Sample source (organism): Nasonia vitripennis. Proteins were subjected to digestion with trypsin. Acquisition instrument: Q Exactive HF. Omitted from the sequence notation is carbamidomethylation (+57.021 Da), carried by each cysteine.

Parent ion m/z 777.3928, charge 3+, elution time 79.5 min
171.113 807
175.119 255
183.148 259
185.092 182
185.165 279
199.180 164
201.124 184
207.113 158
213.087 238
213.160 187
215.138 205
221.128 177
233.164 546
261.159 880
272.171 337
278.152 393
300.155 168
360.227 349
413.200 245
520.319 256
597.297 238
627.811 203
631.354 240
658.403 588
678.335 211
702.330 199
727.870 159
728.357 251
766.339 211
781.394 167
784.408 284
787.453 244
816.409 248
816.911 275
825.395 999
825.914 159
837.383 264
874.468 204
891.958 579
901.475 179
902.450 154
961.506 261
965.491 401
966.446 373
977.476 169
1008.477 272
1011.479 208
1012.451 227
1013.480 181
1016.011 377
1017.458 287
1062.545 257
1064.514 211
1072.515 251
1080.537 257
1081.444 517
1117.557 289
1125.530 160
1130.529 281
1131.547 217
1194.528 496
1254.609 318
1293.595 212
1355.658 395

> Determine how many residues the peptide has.
21 residues in total.

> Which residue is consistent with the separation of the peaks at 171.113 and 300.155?
Difference 129.042, in line with glutamate (E) (residue mass 129.043).

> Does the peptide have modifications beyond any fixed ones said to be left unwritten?
Negative.

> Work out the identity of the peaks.
278.152 y2 +MK, 658.403 y6, 901.475 y8 +NE, 1117.557 y10 +SE, 1254.609 y11 +H, 627.811 y11++, 1355.658 y12 +T, 678.335 y12++, 727.870 y13++ +V, 784.408 y14++ +L, 891.958 y16++ +SQ, 965.491 y17++ +F, 1016.011 y18++ +T, 1080.537 y19++ +E, 171.113 b2 +GL, 300.155 b3 +E

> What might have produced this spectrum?
GLETFSQLVTHSENEPGLIMK - 0.99

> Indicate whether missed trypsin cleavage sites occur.
None.

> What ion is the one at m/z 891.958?
The signal at m/z 891.958 corresponds to y16++, namely the last 16 residues (SQLVTHSENEPGLIMK), charge 2+.

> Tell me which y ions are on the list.
y2, y6, y8, y10, y11, y12, y13, y14, y16, y17, y18 and y19.

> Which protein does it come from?
Beta-hexosaminidase (A0A7M7Q678), residues 158 to 178; the same sequence is also encoded elsewhere (other genes: 1).